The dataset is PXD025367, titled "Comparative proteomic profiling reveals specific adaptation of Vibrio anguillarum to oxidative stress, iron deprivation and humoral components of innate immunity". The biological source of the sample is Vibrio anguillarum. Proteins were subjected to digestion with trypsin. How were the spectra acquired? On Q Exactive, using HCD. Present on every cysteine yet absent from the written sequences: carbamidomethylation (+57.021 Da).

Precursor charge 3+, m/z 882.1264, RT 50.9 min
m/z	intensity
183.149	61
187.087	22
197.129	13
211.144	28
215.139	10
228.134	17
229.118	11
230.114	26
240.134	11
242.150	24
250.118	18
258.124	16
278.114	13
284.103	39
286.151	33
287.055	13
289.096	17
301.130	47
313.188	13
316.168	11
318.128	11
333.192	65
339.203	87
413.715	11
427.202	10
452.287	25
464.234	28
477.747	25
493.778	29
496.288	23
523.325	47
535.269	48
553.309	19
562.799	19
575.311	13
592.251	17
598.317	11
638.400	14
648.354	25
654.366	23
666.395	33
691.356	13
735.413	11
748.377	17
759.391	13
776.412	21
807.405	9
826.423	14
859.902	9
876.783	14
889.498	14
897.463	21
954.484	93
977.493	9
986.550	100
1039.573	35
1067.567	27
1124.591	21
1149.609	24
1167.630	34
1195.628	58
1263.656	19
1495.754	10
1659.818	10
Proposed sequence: REPLGICAGIGAWNYPIQIAMWK [50%]; else REPLGLCAGIGAWNYPIQIAMWK [50%]
Mass alone cannot separate the I and L versions.
Measured neutral mass: 2643.357 Da
Peak labels for the first candidate: 986.550 = y8, 954.484 = b9, 339.203 = int PIQ, 333.192 = y2, 183.149 = int PL-CO, 1195.628 = b12, 535.269 = y4, 523.325 = int PIQIA, 301.130 = int WN, 1039.573 = a10, 1167.630 = a12, 666.395 = b6, 286.151 = b2, 493.778 = y8^2, 211.144 = int PL, 464.234 = y3, 1067.567 = b10, 452.287 = int PIQI, 477.747 = b9^2, 648.354 = y5, 1149.609 = y9, 242.150 = int IQ, 654.366 = int PIQIAM, 496.288 = b4, 897.463 = b8, 776.412 = y6, 1124.591 = b11, 553.309 = b5, 1263.656 = y10, 562.799 = b11^2, 250.118 = int NY-CO, 289.096 = int CAG, 748.377 = b14^2, 228.134 = int GIG, 258.124 = int AW, 826.423 = b7, 638.400 = a6, 889.498 = y7, 313.188 = int QIA, 691.356 = b13^2, 575.311 = y9^2, 278.114 = int NY, 759.391 = y6-NH3, 318.128 = int MW, 598.317 = b12^2, 316.168 = y2-NH3, 240.134 = b4-NH3^2, 413.715 = b7^2, 1495.754 = b14